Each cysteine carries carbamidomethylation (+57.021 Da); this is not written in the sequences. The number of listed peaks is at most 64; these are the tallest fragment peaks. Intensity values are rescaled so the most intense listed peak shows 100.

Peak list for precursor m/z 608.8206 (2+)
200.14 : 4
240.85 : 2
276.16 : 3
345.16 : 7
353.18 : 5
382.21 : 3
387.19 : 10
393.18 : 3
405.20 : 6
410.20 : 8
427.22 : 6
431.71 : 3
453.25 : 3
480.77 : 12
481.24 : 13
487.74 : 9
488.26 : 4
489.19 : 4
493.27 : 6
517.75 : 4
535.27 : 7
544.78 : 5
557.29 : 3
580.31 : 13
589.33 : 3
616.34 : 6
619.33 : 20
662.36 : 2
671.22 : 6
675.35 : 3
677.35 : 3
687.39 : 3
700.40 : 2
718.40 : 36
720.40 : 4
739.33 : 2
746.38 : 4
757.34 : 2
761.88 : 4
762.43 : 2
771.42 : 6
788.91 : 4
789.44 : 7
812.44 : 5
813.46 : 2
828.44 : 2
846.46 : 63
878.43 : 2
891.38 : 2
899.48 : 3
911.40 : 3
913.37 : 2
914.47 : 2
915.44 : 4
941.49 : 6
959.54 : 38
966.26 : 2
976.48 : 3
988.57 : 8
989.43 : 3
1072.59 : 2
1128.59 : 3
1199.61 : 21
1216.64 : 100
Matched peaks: y2 +EK 276.16 | y3 +E 405.20 | y4 +K(hib) 619.33 | y5 +V 718.40 | y6 +A 789.44 | y7 +G 846.46 | y8 +L 959.54 | b7 812.44 | b8 +E 941.49 | y3-H2O 387.19 | y5-H2O 700.40 | y6-H2O 771.42 | y7-H2O 828.44 | b3-H2O 353.18 | b4-H2O 410.20 | b5-H2O 481.24 | b6-H2O 580.31 | prec 1216.64
Matches:
  EQLGAVK(hib)EEK	good
PTMs: hydroxyisobutyrylation on K7 | Formula: C52H89N13O20 | Intensity explained: 64% | Source protein: Rho GTPase-activating protein 10 (Arhgap10, Q6Y5D8) | Taxon: Mus musculus | Observed mass: 1215.627 Da | Stretches of unproven order: E1-Q2, E9-K10

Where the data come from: The sample analysed here came from Mus musculus. Digestion enzyme: trypsin. Instrument used: timsTOF Pro. The peak lists were processed by MaxQuant, which moves fragments of known charge to their 1+ m/z.